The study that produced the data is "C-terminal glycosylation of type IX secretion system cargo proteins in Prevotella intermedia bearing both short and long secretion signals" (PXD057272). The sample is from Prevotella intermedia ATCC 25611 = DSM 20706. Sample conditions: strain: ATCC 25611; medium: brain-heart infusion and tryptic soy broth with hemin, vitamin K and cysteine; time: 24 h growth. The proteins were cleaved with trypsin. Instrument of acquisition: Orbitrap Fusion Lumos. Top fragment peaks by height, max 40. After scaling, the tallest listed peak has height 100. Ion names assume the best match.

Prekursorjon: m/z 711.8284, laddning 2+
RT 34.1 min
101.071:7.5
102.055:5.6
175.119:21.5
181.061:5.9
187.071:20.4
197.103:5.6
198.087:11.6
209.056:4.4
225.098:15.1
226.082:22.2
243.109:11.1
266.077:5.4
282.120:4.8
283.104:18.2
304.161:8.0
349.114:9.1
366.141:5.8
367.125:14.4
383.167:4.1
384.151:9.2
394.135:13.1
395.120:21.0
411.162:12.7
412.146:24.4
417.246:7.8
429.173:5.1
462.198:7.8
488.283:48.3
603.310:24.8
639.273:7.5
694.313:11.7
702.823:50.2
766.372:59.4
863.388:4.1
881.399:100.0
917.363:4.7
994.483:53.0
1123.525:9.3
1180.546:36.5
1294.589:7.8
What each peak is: y1+ +R 175.119; y2+ +E 304.161; y3+ +L 417.246; y4+ +A 488.283; y5+ +D 603.310; y6+ +Y 766.372; y7+ +D 881.399; y8+ +I 994.483; y9+ +E 1123.525; y10+ +G 1180.546; y11+ +N 1294.589; b2+ +QN 243.109; b4+ +GE 429.173; y7-H2O+ 863.388; b2-H2O+ 225.098; b2-NH3+ 226.082; b3-H2O+ 282.120; b3-NH3+ 283.104; b4-H2O+ 411.162; b4-NH3+ 412.146; b6-H2O+ 639.273; b8-H2O+ 917.363; a1+ 101.071; prec-H2O++ 702.823; int. GE 187.071; imm E 102.055
Interpretation: QNGEIDYDALER
Estimated confidence: confident
Elemental formula: C59H91N17O24; Monoisotopic mass: 1421.6423 Da; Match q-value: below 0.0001; Organism: Prevotella intermedia; Measured neutral mass: 1421.642 Da; Order taken from the database: none